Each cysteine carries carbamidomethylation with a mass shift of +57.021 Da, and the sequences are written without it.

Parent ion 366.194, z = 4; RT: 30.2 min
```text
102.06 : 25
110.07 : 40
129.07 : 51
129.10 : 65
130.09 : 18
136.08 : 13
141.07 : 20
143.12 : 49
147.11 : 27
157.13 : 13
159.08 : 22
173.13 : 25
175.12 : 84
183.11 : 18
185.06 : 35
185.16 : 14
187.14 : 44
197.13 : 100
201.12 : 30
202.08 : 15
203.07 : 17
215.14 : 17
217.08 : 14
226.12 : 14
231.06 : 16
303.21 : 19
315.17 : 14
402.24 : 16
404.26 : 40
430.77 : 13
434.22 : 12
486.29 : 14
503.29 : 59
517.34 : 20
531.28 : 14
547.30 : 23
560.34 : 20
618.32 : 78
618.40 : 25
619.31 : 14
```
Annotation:
  175.12 y1
  404.26 y3
  618.40 y5
  102.06 a1
  517.34 y4
  303.21 y2
  215.14 a2
  486.29 y8-H2O 2+
  430.77 y7 2+
Suggested sequence: EIDDENKTLTKR (99%)
Calculated monoisotopic mass: 1460.7471 Da | Bond coverage: 6 of 11 | Neutral mass: 1460.747 Da

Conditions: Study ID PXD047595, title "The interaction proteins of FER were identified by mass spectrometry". Sampled organism(s): Arabidopsis thaliana. Recorded for this sample: genotype: FER-GFP transgenic; treatment: FER-GFP pull-down. The protein sample was treated with trypsin for digestion. Which instrument and fragmentation? Q Exactive Plus and HCD.